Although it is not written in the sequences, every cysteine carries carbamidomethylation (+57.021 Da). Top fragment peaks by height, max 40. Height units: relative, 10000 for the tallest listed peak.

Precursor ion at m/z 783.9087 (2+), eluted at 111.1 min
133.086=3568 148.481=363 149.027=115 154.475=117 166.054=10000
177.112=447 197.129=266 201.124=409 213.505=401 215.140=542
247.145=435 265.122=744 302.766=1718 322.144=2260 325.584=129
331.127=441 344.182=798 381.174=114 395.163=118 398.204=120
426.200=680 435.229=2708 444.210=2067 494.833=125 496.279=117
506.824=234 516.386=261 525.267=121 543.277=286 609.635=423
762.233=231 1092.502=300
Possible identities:
* GGDTLVFVTEILGVM[Oxidation], very high, 99%
Molecular formula: C70H115N15O23S
Explained intensity: 71%
Bonds covered: 7 of 14
Observed mass: 1565.803 Da
Peak annotations: y1 166.054 | y4 435.229 | y3 322.144 | b5 444.210 | internal TEI 344.182 | y2 265.122 | b5-H2O 426.200 | internal TL 215.140 | b4 331.127 | internal VF 247.145 | y2-CH4SO 201.124 | b6 543.277 | internal TL-H2O 197.129 | b6-H2O 525.267

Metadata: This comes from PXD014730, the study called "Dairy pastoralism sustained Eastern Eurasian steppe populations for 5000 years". The sample: organism: Homo sapiens (ancient); material: dental calculus; extract: demineralized, SP3 protein extraction. Cleaved with trypsin. The spectra were recorded on Q Exactive.